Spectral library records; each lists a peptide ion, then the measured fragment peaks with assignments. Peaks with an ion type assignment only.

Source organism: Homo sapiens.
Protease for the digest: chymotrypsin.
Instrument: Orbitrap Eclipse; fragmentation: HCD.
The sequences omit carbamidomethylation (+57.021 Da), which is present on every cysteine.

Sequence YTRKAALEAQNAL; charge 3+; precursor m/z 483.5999
132.102|100 = y1
136.075|69 = Y immonium
185.128|17 = y2-H2O
203.138|19 = y2
402.738|22 = b7++
421.219|14 = b3
458.257|25 = b8-H2O++
467.261|40 = b8++
493.771|16 = b9-H2O++
502.781|55 = b9++
557.803|30 = b10-H2O++
566.809|83 = b10++
615.322|29 = b11-NH3++
623.831|44 = b11++
650.841|19 = b12-NH3++
659.356|28 = b12++
691.386|34 = b6
804.472|32 = b7
933.512|44 = b8
976.557|17 = a9
1004.546|30 = b9
Conf.: high

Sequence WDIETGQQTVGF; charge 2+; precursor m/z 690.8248
120.080|57 = F immonium
159.091|45 = W immonium
166.086|92 = y1
223.108|100 = y2
287.135|19 = internal-TGQ
302.114|78 = b2
322.178|11 = y3
415.197|37 = b3
516.246|17 = a4
526.229|13 = b4-H2O
544.240|31 = b4
627.277|25 = b5-H2O
645.293|23 = b5
702.319|10 = b6
719.339|18 = y7-NH3
812.355|9 = b7-H2O
830.374|26 = b7
958.437|12 = b8
1041.465|21 = b9-H2O
1059.488|14 = b9
Conf.: high

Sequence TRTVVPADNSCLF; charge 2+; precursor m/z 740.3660
120.080|59 = F immonium
133.043|17 = C(cam) immonium
166.086|15 = y1
458.274|12 = b4
512.263|8 = b10-H2O++
529.347|25 = a5
557.342|100 = b5
725.420|8 = b7
840.463|19 = b8
923.405|17 = y8
954.499|13 = b9
1022.467|9 = y9
1041.532|16 = b10
1201.570|21 = b11
1204.562|11 = y11-H2O
Conf.: high

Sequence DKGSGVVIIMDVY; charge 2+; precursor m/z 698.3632
136.075|22 = Y immonium
182.080|43 = y1
185.164|3 = internal-VI-CO
187.106|16 = internal-DV-CO
199.179|5 = internal-II-CO
213.159|4 = internal-VI
215.101|11 = internal-DV
217.137|5 = internal-IM-CO
226.119|3 = b2-H2O
227.174|8 = internal-II
244.128|6 = b2
245.131|7 = internal-IM
247.074|22 = internal-MD
263.138|3 = y2-H2O
281.149|19 = y2
301.151|4 = b3
326.243|3 = internal-VII
346.142|11 = internal-MDV
360.158|40 = internal-IMD
378.716|14 = b8++
388.184|3 = b4
396.176|3 = y3
435.258|13 = b9++
473.243|6 = internal-IIMD
516.277|7 = a6
526.264|5 = b6-H2O
544.275|26 = b6
615.343|6 = a7
625.332|6 = b7-H2O
643.341|60 = b7
728.426|7 = a8
738.416|6 = b8-H2O
756.425|100 = b8
841.516|6 = a9
851.496|4 = b9-H2O
869.510|47 = b9
1000.554|11 = b10
1115.578|100 = b11
1214.649|8 = b12
Conf.: high

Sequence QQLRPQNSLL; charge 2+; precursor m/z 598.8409
132.102|11 = y1
173.128|8 = internal-SL-CO
184.072|3 = internal-NS-H2O
198.124|11 = internal-PQ-CO
201.123|7 = internal-SL
202.082|3 = internal-NS
226.119|100 = internal-PQ
239.114|8 = b2-H2O
240.098|14 = b2-NH3
245.186|11 = y2
257.124|7 = b2
297.156|5 = internal-NSL-H2O
315.167|6 = internal-NSL
340.162|6 = internal-PQN
353.183|6 = b3-NH3
367.210|3 = b6-H2O++
424.230|15 = b7-H2O++
427.195|9 = internal-PQNS
433.235|4 = b7++
467.747|62 = b8-H2O++
476.752|15 = b8++
496.262|4 = internal-RPQN
508.299|4 = b4-H2O
509.284|44 = b4-NH3
524.288|14 = b9-H2O++
526.309|11 = b4
533.293|5 = b9++
589.836|39 = parent-H2O++
623.364|3 = b5
671.372|5 = y6
734.395|22 = b6-NH3
751.420|8 = b6
809.460|4 = y7-H2O
827.471|11 = y7
837.464|4 = a7
847.447|4 = b7-H2O
848.437|21 = b7-NH3
865.462|7 = b7
924.498|13 = a8
934.483|13 = b8-H2O
935.470|34 = b8-NH3
940.557|30 = y8
952.495|27 = b8
1037.578|6 = a9
1048.552|9 = b9-NH3
1065.576|9 = b9
1068.611|4 = y9
Conf.: high